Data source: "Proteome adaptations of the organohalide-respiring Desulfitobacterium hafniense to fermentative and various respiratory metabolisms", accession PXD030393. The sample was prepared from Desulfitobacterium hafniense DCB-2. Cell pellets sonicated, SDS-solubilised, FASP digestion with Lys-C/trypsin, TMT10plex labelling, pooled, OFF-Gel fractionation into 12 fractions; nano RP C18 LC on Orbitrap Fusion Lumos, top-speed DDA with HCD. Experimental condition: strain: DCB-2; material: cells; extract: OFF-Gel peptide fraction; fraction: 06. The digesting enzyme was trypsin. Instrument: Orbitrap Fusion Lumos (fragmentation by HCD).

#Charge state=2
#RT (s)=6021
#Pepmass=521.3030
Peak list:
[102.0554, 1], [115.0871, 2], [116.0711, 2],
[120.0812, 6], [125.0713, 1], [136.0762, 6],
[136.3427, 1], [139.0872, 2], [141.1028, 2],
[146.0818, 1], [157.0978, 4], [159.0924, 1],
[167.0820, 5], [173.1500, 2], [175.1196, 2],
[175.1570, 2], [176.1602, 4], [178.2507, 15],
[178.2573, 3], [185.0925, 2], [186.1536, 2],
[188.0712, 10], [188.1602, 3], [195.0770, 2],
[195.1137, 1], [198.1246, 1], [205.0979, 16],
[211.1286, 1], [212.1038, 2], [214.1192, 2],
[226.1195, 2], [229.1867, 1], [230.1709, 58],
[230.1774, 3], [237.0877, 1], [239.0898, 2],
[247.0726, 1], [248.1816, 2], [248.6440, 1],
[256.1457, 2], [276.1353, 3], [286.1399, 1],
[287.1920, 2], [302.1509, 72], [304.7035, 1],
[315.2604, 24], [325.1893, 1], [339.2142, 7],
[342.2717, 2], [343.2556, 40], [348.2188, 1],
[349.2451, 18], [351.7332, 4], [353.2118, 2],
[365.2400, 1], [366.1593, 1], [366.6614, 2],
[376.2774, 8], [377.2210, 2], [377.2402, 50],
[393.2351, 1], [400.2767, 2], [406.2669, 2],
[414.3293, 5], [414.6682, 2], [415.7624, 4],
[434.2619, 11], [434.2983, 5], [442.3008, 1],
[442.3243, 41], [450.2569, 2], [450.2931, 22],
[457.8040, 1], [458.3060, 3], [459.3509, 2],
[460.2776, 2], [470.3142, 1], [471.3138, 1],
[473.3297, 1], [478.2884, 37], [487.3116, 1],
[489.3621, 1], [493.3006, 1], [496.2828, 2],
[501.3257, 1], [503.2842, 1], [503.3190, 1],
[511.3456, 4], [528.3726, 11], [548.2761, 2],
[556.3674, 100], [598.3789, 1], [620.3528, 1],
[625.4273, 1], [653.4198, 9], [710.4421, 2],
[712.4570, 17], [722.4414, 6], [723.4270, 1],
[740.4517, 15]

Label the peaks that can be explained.
m/z 205.0979: y1
m/z 302.1509: y2
m/z 343.2556: b1
m/z 442.3243: b2
m/z 556.3674: b3
m/z 653.4198: b4
m/z 740.4517: b5
m/z 722.4414: b5-H2O
m/z 723.4270: b5-NH3
m/z 315.2604: a1
m/z 414.3293: a2
m/z 528.3726: a3
m/z 625.4273: a4
m/z 712.4570: a5
m/z 157.0978: internal PS-CO
m/z 167.0820: internal PS-H2O
m/z 185.0925: internal PS
m/z 212.1038: internal NP
m/z 214.1192: internal VN
m/z 159.0924: imm W
m/z 230.1709: intact tag

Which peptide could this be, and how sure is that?
(+229.16)-IVNPSPW, 95%

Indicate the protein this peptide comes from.
Anthranilate synthase (Dhaf_4375, B8FVH8), residues 258 to 264.

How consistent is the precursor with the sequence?
That is an error of +5.4 ppm, since the calculated m/z is 521.3002.

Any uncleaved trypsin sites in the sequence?
No missed cleavages.